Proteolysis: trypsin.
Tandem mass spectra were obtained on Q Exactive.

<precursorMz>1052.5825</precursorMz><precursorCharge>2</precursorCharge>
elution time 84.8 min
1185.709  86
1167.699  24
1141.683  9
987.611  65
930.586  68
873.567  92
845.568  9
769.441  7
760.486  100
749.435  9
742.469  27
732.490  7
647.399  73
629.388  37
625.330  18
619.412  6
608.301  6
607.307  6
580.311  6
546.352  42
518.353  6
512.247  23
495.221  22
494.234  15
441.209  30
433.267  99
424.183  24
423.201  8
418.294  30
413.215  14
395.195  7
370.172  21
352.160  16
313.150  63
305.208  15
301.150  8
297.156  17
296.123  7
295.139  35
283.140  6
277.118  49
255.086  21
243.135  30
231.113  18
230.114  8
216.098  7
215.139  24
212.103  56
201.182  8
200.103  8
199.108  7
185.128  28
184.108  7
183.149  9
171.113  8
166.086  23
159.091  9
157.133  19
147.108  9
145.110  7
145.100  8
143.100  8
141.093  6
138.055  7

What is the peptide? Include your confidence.
[iTRAQ8plex]-QLTLLGGPTPNTGAALEF
How sure: 0.99
Other possibilities: none

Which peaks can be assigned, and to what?
760.49 b4
433.27 b1
873.57 b5
1185.71 b9
647.40 b3
930.59 b6
987.61 b7
313.15 int. TPN
212.10 int. PN
277.12 y2-18
546.35 b2
629.39 b3-18
295.14 int. TPN-18
441.21 int. PNTGA
243.14 int. LE
185.13 int. AL
742.47 b4-18
1167.70 b9-18
215.14 int. LT
166.09 y1
512.25 int. PNTGAA
370.17 int. PNTG
157.13 int. AL-28
845.57 a5
301.15 int. TGAA
200.10 int. GAA
230.11 int. TGA
171.11 int. LG
732.49 a4
184.11 int. PN-28
199.11 int. PT
216.10 int. NT
607.31 y6
619.41 a3
518.35 a2

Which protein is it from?
Collagen alpha-3(VI) chain (COL6A3, P12111), residues 1097 to 1114.

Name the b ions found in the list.
b1, b2, b3, b4, b5, b6, b7 and b9.

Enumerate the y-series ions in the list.
y1 and y6.

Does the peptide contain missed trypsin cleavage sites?
The peptide contains none.